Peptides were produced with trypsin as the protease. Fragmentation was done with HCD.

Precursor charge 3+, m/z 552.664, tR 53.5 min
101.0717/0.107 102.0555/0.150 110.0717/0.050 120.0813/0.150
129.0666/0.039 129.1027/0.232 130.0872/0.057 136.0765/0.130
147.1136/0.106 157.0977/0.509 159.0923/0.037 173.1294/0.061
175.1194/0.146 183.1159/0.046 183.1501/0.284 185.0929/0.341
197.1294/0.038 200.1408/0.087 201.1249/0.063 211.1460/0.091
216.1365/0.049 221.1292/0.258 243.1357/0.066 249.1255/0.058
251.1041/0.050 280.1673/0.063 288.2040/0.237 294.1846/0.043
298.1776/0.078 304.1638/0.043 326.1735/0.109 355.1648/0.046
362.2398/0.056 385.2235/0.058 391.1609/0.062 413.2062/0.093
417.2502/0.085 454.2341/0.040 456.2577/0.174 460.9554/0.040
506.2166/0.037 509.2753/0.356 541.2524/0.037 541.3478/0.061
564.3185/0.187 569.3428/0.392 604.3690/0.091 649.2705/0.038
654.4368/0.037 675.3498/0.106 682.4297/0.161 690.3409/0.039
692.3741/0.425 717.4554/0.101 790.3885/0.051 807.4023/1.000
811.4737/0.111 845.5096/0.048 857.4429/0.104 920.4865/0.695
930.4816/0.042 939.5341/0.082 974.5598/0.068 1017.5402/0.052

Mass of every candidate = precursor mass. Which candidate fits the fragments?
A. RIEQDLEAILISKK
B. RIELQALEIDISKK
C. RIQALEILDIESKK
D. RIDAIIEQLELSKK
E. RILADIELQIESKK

D, that is, RIDAIIEQLELSKK. The number of matched b and y ions is 2 for A, 2 for B, 3 for C, 12 for D and 8 for E.

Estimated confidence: firm, 99%
Identified fragments: 101.0717 = imm Q; 102.0555 = imm E; 129.1027 = y1-H2O; 130.0872 = y1-NH3; 147.1136 = y1; 362.2398 = y3; 385.2235 = b3; 456.2577 = b4; 541.3478 = a5; 569.3428 = b5; 604.3690 = y5; 654.4368 = a6; 682.4297 = b6; 717.4554 = y6; 811.4737 = b7; 845.5096 = y7; 939.5341 = b8; 974.5598 = y8